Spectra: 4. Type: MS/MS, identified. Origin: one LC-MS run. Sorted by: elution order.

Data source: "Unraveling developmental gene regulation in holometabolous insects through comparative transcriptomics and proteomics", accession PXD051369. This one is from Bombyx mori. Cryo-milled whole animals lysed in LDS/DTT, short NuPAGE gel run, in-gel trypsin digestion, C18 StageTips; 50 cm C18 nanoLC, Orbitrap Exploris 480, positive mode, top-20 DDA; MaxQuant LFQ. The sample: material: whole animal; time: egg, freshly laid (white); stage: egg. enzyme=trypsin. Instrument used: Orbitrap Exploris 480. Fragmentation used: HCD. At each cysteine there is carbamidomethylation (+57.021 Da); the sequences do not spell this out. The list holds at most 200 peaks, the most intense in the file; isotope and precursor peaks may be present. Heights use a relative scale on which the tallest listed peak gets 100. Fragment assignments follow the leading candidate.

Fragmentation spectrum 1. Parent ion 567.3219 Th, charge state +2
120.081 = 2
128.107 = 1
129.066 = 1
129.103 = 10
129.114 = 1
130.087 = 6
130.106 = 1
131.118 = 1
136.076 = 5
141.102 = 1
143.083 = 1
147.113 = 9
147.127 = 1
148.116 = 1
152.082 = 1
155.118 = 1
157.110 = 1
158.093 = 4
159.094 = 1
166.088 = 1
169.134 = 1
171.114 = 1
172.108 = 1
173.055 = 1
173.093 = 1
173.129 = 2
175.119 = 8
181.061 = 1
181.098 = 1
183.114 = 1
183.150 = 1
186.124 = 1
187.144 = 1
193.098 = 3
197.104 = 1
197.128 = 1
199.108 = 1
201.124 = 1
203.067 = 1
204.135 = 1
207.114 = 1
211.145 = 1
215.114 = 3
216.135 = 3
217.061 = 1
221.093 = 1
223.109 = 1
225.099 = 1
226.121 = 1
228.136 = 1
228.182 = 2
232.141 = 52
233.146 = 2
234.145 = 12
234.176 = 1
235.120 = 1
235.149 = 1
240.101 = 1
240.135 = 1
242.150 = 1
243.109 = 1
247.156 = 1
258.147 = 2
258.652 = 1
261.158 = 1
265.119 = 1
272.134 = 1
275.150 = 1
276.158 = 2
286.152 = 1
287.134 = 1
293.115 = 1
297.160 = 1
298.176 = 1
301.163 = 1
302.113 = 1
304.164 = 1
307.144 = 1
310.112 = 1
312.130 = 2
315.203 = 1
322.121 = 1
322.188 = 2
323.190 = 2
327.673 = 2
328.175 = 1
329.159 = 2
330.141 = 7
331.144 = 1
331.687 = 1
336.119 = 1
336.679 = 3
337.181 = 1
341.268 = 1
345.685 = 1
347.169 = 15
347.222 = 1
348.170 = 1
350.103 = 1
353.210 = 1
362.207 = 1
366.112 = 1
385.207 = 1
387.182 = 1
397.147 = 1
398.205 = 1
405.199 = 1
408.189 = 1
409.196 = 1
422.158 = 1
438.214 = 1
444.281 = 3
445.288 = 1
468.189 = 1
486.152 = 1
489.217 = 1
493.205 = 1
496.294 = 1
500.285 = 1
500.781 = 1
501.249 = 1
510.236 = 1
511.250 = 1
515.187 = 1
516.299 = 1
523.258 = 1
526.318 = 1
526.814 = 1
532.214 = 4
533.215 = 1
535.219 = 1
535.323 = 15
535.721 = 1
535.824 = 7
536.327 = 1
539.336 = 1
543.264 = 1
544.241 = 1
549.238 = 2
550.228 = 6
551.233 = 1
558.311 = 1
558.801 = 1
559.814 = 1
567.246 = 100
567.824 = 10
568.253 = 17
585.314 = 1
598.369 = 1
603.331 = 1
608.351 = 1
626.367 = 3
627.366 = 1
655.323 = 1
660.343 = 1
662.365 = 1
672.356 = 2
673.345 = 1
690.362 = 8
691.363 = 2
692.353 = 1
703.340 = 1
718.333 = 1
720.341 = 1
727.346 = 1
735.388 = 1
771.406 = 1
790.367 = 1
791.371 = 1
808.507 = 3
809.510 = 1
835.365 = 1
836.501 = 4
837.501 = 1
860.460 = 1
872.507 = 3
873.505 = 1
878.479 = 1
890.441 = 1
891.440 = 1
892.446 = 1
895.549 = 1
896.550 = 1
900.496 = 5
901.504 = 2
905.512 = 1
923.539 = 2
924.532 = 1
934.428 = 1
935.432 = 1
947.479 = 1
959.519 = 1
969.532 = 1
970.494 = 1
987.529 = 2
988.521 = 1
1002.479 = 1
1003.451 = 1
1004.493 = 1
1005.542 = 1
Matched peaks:
ion	m/z
y1 +K	147.113
y2 +S	234.145
y4 +PL	444.281
b4	516.299
b5 +S	603.331
b6 +S	690.362
b6++	345.685
b8 +PL	900.496
b9 +S	987.529
y1-H2O	129.103
y1-NH3	130.087
y2-H2O	216.135
y6-NH3++	301.163
y8-H2O	860.460
y9-H2O	959.519
b5-H2O	585.314
b6-CH4SO	626.367
b6-H2O	672.356
b6-H2O++	336.679
b7-H2O++	385.207
b8-CH4SO	836.501
b9-CH4SO	923.539
a1	129.114
a2	228.182
a3	341.268
a6	662.365
a8	872.507
prec-CH4SO++	535.323
prec-H2O++	558.311
int(SPL)	298.176
y1-H2O isotope	130.106
y1 isotope	148.116
y2 isotope	235.149
b6-H2O++ isotope	337.181
y4 isotope	445.288
prec-CH4SO++ isotope	535.824
prec-CH4SO++ 2nd isotope	536.327
b6-CH4SO isotope	627.366
b6 isotope	691.363
b8-CH4SO isotope	837.501
a8 isotope	873.505
b8 isotope	901.504
Putative peptide: RVLM[+15.9949]SSPLSK
Assignment confidence: 90%
Runners-up: none

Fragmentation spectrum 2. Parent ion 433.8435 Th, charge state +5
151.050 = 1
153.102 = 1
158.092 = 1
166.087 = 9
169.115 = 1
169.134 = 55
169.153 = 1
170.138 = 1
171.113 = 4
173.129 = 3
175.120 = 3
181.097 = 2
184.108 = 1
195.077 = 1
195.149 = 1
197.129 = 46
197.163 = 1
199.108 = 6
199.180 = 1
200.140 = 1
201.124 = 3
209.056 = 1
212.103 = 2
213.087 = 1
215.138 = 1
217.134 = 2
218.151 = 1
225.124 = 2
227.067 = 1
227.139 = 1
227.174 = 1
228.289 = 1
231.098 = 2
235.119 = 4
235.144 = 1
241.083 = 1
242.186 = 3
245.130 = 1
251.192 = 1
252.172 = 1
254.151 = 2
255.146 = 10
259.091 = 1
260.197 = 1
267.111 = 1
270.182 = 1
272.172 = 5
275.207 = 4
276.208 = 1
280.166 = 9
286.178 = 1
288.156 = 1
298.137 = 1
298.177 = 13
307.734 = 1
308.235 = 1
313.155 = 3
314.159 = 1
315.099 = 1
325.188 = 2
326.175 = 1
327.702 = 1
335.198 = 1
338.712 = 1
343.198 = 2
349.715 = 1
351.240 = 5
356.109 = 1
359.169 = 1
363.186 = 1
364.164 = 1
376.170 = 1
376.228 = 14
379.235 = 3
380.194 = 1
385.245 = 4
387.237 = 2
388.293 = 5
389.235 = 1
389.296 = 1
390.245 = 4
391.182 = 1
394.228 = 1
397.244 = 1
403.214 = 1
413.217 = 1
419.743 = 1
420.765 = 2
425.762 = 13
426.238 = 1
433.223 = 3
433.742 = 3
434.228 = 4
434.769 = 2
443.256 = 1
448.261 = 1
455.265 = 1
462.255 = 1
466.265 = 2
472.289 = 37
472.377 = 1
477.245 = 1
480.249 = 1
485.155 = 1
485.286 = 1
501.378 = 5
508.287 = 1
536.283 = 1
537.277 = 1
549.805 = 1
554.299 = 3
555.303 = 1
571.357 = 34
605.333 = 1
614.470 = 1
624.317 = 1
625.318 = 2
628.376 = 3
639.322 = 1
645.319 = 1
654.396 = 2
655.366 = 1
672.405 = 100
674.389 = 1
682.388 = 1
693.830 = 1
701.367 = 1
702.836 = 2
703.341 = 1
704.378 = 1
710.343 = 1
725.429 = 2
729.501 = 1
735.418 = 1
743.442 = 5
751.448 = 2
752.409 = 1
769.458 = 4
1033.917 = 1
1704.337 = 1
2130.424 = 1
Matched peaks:
ion	m/z
y2 +KK	275.207
y3 +L	388.293
y4 +I	501.378
y4++	251.192
y5++ +L	307.734
b2 +FP	245.130
b5 +HEI	624.317
b6 +K	752.409
y7-H2O++	420.765
y8-H2O++	485.286
y9-H2O++	549.805
b12-NH3++	710.343
a2	217.134
y2 isotope	276.208
y5++ isotope	308.235
y3 isotope	389.296
Putative peptide: FPHEIKPVTEEEDLILKK
Assignment confidence: 90%
Runners-up: none
Probable second peptide in the scan: KFLDGLYVSEK, charge 3, m/z 433.57; its peaks: y3 363.186, y4 462.255, y5 625.318, b6 674.389

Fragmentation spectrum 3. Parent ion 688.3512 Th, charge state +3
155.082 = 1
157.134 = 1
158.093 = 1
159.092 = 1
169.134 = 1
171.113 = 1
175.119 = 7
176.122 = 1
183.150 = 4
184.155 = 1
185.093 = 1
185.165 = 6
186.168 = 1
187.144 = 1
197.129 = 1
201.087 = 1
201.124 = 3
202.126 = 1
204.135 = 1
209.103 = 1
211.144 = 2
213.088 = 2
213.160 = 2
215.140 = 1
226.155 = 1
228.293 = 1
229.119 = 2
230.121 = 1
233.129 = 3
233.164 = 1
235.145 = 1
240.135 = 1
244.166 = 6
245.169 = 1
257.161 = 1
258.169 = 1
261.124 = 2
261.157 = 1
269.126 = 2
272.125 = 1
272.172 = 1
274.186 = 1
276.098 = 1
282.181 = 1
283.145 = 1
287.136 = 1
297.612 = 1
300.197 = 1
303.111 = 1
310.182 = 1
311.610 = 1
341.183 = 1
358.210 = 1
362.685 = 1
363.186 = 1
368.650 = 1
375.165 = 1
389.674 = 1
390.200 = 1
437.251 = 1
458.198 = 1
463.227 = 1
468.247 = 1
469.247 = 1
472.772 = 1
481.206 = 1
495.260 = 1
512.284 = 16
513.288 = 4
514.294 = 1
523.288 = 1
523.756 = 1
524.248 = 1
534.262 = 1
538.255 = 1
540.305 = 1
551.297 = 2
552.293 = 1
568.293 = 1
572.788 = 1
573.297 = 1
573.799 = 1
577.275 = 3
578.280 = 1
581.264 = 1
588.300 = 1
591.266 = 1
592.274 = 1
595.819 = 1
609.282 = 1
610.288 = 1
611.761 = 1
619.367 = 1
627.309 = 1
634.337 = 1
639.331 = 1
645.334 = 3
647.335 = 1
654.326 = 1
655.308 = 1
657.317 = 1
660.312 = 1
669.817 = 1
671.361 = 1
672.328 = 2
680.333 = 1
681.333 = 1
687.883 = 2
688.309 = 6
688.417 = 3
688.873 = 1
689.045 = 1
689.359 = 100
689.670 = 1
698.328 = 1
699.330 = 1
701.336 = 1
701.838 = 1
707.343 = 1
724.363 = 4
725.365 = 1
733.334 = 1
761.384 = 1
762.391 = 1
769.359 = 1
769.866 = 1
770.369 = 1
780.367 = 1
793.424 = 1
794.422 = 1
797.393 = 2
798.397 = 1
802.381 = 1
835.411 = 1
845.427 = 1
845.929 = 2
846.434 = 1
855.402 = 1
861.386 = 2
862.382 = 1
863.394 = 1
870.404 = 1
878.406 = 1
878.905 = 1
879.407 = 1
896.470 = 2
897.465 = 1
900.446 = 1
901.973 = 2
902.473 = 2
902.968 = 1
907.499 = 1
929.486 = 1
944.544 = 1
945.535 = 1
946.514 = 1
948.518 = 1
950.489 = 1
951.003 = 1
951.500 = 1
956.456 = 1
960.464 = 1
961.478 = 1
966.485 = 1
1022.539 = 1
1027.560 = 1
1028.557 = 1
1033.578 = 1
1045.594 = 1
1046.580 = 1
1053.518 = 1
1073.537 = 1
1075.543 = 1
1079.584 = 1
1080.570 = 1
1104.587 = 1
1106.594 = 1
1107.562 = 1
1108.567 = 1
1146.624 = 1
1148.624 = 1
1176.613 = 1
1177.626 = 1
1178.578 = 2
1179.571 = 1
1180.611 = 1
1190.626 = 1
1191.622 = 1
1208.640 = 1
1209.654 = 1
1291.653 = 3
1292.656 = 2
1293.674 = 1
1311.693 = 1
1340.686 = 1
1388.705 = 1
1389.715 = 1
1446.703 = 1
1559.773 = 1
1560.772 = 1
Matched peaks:
ion	m/z
y2 +PK	244.166
y3 +N	358.210
y5 +PG	512.284
y6 +D	627.309
y7 +P	724.363
y7++	362.685
y8 +M	855.402
y9 +T	956.456
y15++	845.427
y16++ +L	901.973
y17++ +P	950.489
b2 +YP	261.124
b8	944.544
b8++	472.772
b10 +YT	1208.640
y2-H2O	226.155
y3-NH3	341.183
y5-NH3	495.260
y6-NH3	610.288
y7-NH3	707.343
b10-H2O	1190.626
b10-NH3	1191.622
b10-H2O++	595.819
a2	233.129
int(PGN)	269.126
int(PLA)	282.181
int(PDPGN)	481.206
y2 isotope	245.169
y7++ isotope	363.186
y5 isotope	513.288
y5 2nd isotope	514.294
y7 isotope	725.365
y15++ isotope	845.929
y15++ 2nd isotope	846.434
y16++ isotope	902.473
y16++ 2nd isotope	902.968
Putative peptide: YPLAVRPFYTMPDPGNPK
Assignment confidence: 98%
Runners-up: none

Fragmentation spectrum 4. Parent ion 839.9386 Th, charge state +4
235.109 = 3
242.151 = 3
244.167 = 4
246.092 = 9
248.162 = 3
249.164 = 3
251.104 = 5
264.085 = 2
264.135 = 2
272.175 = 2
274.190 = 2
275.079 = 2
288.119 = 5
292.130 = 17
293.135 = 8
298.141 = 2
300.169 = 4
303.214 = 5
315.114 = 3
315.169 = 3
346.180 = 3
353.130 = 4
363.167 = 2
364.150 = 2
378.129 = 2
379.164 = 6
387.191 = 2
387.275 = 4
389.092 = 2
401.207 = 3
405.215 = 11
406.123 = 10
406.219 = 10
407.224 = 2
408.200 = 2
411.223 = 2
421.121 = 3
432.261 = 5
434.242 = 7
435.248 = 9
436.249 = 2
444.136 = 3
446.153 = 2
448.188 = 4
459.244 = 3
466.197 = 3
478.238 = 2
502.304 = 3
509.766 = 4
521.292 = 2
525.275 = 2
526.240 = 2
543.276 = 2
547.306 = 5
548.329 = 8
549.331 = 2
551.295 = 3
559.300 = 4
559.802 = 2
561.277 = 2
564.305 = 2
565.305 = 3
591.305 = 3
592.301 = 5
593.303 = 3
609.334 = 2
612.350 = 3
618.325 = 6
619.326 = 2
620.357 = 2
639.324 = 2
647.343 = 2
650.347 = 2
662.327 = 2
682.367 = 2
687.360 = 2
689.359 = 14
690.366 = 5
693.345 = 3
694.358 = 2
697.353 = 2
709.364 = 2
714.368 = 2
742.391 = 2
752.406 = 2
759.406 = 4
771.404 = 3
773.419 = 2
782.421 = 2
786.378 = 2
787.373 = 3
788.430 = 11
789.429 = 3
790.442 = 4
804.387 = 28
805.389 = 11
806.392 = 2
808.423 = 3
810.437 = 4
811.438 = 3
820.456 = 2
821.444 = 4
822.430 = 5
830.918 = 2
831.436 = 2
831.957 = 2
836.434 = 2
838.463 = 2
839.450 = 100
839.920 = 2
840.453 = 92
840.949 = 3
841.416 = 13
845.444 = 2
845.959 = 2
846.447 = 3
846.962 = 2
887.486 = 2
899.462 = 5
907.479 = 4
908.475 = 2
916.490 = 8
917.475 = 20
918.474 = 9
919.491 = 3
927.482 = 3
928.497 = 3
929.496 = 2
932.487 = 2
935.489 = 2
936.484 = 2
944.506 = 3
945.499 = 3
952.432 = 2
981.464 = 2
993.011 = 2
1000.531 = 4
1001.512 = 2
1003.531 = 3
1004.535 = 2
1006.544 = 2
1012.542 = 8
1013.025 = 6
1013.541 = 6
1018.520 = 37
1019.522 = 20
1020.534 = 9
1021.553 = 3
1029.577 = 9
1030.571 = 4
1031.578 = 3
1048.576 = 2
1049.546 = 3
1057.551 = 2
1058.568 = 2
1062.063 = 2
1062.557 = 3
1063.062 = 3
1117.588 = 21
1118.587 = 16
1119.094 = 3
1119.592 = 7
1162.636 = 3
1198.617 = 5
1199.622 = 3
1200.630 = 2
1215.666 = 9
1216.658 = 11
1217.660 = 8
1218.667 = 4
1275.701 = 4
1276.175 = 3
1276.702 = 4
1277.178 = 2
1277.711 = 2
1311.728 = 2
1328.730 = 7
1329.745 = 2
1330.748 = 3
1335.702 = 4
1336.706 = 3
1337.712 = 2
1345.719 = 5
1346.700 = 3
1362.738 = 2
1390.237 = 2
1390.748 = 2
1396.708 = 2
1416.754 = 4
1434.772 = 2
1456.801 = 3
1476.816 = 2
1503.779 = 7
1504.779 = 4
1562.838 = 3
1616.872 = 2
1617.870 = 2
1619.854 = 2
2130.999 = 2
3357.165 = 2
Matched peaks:
ion	m/z
y2 +KR	303.214
y3 +E	432.261
y5 +AD	618.325
y6 +A	689.359
y7 +D	804.387
y8 +I	917.475
y8++	459.244
y9 +T	1018.520
y9++	509.766
y10 +V	1117.588
y10++	559.300
y11 +V	1216.658
y12 +E	1345.719
y13 +A	1416.754
y14 +S	1503.779
y14++	752.406
y15 +L	1616.872
y19++	1012.542
y20++ +V	1062.063
y24++	1276.175
b3 +SQY	379.164
b4 +S	466.197
b17++	927.482
b19++ +SA	1006.544
y7-H2O	786.378
y7-NH3	787.373
y8-H2O	899.462
y9-H2O	1000.531
y9-NH3	1001.512
y18-NH3++	935.489
y19-H2O++	1003.531
y29-NH3++	1562.838
b4-H2O	448.188
b5-H2O	561.277
prec+++	1119.592
int(YS)	251.104
int(QY-CO)	264.135
int(SAE)	288.119
int(QY)	292.130
int(SLN)	315.169
int(SAEV)	387.191
int(LSAE)	401.207
int(VHGN)	408.200
int(QY) isotope	293.135
y10++ isotope	559.802
y5 isotope	619.326
y6 isotope	690.366
y7 isotope	805.389
y7 2nd isotope	806.392
y8 isotope	918.474
y9 isotope	1019.522
y9 2nd isotope	1020.534
y20++ isotope	1062.557
y20++ 2nd isotope	1063.062
y10 isotope	1118.587
y11 isotope	1217.660
y11 2nd isotope	1218.667
y14 isotope	1504.779
y15 isotope	1617.870
Putative peptide: SQYSLNLDSILVHGNVLSAEVVTIDAADEKR
Assignment confidence: 99%
Runners-up: none